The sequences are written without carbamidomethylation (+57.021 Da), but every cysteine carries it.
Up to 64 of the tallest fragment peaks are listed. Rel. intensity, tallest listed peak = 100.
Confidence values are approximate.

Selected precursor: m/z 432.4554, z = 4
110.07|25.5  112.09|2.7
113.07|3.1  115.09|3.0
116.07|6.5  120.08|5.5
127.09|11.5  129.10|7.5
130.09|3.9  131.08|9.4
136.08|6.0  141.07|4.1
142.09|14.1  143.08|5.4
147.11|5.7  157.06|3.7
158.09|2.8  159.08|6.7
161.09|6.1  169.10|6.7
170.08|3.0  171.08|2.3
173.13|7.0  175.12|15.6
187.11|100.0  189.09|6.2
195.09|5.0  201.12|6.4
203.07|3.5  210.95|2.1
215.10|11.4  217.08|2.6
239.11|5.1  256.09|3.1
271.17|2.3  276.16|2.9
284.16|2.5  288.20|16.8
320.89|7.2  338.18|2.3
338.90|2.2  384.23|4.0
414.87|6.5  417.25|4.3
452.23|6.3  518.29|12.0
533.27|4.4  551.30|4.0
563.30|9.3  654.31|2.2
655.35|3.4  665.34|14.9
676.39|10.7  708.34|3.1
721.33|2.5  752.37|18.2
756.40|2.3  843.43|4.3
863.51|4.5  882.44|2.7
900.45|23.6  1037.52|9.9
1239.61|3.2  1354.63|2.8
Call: DVASDTTHGSTHTELR
Certainty: near certain, 99%
Intensity explained: 59%
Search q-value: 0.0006
Measured neutral mass: 1725.792 Da
Identified fragments:
110.07,immonium H
112.09,immonium R-NH3
131.08,int AS-CO
141.07,int AS-H2O
158.09,y_1-NH3
159.08,int AS
161.09,int ST-CO
171.08,int ST-H2O
175.12,y_1
187.11,a_2
189.09,int ST
195.09,int HG
203.07,int SD
215.10,b_2
217.08,int DT
239.11,int TH
271.17,y_2-NH3
288.20,y_2
417.25,y_3
518.29,y_4
655.35,y_5
721.33,y_13²⁺
756.40,y_6
843.43,y_7
882.44,y_8-H2O
900.45,y_8
1037.52,y_9
1239.61,y_11
1354.63,y_12

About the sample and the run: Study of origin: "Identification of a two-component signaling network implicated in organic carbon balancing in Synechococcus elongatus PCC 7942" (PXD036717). The biological source of the sample is Synechococcus elongatus PCC 7942 = FACHB-805. Experimental condition: strain: PCC 7942; material: cells; genotype: sucrose export strain (CscB-SPS); extract: streptavidin-enriched biotinylated proteins; comparison: RpaA-APEX2 bait versus parent strain without fusion. Proteolysis: trypsin. What were the spectra measured on? Q Exactive. The peak lists were processed by MaxQuant, which moves fragments of known charge to their 1+ m/z.